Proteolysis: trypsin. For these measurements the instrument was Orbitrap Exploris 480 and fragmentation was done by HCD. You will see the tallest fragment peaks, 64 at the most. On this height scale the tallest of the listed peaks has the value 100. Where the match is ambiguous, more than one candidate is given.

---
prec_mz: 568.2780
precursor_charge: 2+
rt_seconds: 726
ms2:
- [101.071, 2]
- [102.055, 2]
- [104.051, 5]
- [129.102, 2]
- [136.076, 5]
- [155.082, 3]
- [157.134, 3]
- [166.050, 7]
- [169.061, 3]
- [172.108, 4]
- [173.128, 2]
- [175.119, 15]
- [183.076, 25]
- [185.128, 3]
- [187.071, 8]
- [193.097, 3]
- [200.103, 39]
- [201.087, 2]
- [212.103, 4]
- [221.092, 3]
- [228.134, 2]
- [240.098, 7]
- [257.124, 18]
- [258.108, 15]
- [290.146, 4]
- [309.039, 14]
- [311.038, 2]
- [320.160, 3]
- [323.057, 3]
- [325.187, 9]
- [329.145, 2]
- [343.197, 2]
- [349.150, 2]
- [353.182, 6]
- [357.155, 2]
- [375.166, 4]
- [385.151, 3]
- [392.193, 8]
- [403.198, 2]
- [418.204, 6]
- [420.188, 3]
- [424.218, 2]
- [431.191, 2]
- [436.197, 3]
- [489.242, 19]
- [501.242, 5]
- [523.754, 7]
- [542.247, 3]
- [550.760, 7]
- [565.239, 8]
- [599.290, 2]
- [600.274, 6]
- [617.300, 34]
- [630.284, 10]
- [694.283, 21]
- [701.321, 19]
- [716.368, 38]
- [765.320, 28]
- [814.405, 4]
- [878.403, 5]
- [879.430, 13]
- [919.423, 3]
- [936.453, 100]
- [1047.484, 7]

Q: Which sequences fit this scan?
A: AQGYVQAQDR
P(correct): 99%
Not ruled out: none

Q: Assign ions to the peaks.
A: y8 at 936.453, b2 at 200.103, y6 at 716.368, y5 at 617.300, b2-NH3 at 183.076, b7-NH3 at 701.321, y4 at 489.242, b3 at 257.124, y1 at 175.119, y7 at 879.430, b6-NH3 at 630.284, a4 at 392.193, b3-NH3 at 240.098, y9-H2O++ at 523.754, y9-NH3 at 1047.484, y5-NH3 at 600.274, y3 at 418.204, Imm-Y at 136.076, b5-H2O at 501.242, a2 at 172.108, y2 at 290.146, b4 at 420.188, internal-GY at 221.092, y8-NH3 at 919.423, internal-GY-CO at 193.097, internal-GYV at 320.160, y5-H2O at 599.290, internal-QGY at 349.150, Imm-Q at 101.071, internal-VQ at 228.134

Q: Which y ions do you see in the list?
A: y1, y2, y3, y4, y5, y6, y7 and y8.

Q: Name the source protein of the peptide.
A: Penicillin acylase family protein (FRZ02_14360, A0ABY3GZS1, Streptomyces albidoflavus), residues 90 to 99 (shared; other genes: 4).

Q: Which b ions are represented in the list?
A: b2, b3 and b4.